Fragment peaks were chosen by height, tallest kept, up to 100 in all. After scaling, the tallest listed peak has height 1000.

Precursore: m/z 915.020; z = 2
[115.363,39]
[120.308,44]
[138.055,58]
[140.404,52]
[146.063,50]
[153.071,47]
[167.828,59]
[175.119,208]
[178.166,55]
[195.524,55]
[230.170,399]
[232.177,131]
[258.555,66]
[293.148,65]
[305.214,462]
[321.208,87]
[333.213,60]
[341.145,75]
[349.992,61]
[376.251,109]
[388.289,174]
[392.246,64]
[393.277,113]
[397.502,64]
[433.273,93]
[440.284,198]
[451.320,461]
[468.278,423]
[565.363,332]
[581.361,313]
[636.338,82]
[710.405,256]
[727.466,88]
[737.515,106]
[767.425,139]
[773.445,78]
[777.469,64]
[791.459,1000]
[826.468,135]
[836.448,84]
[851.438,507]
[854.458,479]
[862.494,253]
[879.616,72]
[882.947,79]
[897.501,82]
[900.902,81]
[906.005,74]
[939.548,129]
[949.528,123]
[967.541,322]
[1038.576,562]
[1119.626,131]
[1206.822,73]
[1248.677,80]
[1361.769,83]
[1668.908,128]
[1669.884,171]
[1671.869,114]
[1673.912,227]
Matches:
1. [TMTpro]-YLEGSIAPENK[TMTpro], 99%
PTMs: a TMTpro tag on the N-terminus and a TMTpro tag on K11
Elemental formula: C70[13C]14H135N15[15N]4O25
Intensity explained: 61%
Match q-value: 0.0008
Source protein: Peroxisomal ATPase PEX6 (Pex6, Q99LC9)
Position in protein: 297-307
Neutral mass: 1828.025 Da
Order taken from the database: P8-E9
Annotated peaks: 305.214 whole tag, 341.145 int PEN, 440.284 a1, 451.320 y1, 468.278 b1, 565.363 y2, 581.361 b2, 710.405 b3, 767.425 b4, 773.445 y4-18, 791.459 y4, 826.468 a5, 836.448 b5-18, 854.458 b5, 862.494 y5, 906.005 precursor-18^2, 939.548 a6, 949.528 b6-18, 967.541 b6, 1038.576 b7, 1119.626 y8, 1248.677 y9, 1361.769 y10

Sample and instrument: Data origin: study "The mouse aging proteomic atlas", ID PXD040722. The sample was obtained from Mus musculus. The sample: strain: C57BL/6J; genotype: wild type; mixed in run: ages 6, 15, 24 and 30 months. The enzyme used for digestion was trypsin. The mass spectrometer used for acquisition was Orbitrap Fusion Lumos.